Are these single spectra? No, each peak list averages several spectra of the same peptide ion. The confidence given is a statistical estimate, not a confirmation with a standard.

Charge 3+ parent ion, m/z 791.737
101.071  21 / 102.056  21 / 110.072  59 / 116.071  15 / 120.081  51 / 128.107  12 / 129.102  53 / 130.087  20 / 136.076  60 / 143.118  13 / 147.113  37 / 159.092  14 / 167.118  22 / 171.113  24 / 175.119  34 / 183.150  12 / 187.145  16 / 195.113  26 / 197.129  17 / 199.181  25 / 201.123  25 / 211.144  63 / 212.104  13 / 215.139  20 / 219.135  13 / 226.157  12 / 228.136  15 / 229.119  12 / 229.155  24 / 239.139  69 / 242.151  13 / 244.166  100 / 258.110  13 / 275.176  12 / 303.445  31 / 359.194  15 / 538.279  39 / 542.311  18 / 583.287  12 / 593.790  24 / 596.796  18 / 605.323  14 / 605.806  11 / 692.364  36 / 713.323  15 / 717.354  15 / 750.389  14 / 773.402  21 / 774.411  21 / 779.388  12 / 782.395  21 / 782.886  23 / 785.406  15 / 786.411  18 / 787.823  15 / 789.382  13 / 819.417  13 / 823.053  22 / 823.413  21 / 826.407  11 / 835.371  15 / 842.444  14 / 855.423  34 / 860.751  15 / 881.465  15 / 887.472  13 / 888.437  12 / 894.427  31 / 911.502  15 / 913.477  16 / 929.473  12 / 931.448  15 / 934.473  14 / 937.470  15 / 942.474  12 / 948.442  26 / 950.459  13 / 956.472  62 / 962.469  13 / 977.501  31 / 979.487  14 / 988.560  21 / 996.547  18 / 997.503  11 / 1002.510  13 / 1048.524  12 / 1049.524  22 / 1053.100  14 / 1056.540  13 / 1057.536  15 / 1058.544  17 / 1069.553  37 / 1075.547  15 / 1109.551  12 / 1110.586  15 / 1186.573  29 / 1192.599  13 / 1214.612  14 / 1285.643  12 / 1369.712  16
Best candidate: [Carbamyl]-TLLNDKGYQEVITYSFVDPK, 50% or TLLNDK[Carbamyl]GYQEVITYSFVDPK, 45%
The doubt is over which residue is modified.
Organism: Escherichia coli
What each peak is, taking the likeliest candidate: 147.113 y1, 244.166 y2, 359.194 y3, 605.323 y5, 692.364 y6, 855.423 y7, 956.472 y8, 1069.553 y9, 823.413 y14++, 887.472 y15++, 1058.544 y18++, 785.406 b7, 129.102 y1-H2O, 130.087 y1-NH3, 226.157 y2-H2O, 1049.524 y18-H2O++, 583.287 b5-NH3, 931.448 b8-NH3, 1056.540 b18-H2O++, 101.071 immonium Q, 102.056 immonium E, 120.081 immonium F, 136.076 immonium Y

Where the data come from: Sample origin: Escherichia coli. Fragmentation mode: HCD.